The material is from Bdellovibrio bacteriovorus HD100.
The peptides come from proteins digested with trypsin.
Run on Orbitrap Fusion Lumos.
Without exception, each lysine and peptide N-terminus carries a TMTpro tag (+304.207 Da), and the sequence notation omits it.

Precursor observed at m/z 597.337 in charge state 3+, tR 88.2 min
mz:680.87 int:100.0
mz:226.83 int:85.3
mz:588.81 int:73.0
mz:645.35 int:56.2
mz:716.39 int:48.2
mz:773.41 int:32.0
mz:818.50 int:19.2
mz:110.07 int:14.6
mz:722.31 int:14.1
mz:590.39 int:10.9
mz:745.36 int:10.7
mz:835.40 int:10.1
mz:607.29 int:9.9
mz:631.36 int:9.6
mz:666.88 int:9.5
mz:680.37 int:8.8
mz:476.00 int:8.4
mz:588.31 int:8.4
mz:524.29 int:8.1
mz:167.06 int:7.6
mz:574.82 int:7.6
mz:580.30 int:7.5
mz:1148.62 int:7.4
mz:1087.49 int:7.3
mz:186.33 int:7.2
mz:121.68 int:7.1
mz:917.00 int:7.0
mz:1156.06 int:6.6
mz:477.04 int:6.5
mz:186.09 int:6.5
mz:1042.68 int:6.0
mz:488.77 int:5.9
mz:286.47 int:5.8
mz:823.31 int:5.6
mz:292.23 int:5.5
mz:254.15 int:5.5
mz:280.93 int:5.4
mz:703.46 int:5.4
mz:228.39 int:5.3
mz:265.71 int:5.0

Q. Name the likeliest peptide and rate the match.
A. GERSELAELAANIL
Estimated confidence: 0.99

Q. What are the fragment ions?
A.
| m/z | ion |
|---|---|
| 186.09 | int. AN |
| 488.77 | b6^2 |
| 524.29 | b7^2 |
| 580.30 | b8-NH3^2 |
| 588.81 | b8^2 |
| 645.35 | b9^2 |
| 680.87 | b10^2 |
| 716.39 | b11^2 |
| 773.41 | b12^2 |

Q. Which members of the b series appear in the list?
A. b6, b7, b8, b9, b10, b11 and b12.

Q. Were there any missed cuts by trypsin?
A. Yes; the enzyme missed 1, after R3.

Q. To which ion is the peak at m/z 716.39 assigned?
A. Identity of m/z 716.39: b11^2 - the first 11 residues (GERSELAELAA), charge 2+.

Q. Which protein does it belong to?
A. PhoH-like ATPase (phoH, Q6MPT0), residues 434 to 447.